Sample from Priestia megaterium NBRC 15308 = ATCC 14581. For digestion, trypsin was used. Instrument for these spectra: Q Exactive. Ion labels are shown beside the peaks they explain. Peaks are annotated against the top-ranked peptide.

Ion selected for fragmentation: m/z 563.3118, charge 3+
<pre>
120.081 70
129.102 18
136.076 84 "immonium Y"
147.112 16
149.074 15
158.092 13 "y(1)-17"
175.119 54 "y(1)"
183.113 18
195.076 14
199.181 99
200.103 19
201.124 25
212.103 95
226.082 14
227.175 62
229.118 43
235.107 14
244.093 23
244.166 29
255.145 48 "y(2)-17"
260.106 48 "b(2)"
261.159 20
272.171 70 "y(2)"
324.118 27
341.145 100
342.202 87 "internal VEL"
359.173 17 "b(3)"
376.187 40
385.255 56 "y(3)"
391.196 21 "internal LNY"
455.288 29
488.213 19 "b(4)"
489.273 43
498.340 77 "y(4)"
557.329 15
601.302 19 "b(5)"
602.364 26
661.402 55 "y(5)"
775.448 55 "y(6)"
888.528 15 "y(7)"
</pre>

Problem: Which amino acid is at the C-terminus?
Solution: R, that is, arginine.

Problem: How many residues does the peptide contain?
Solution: Length: 14 residues.

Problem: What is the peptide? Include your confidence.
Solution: MQVELAQLNYLLPR - 0.99

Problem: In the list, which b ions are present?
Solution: b2, b3, b4 and b5.

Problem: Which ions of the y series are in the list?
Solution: y1, y2, y3, y4, y5, y6 and y7.

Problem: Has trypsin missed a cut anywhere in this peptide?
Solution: Count: 0.

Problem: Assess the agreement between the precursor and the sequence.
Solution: Compared with the calculated m/z (563.3115), the error amounts to +0.5 ppm.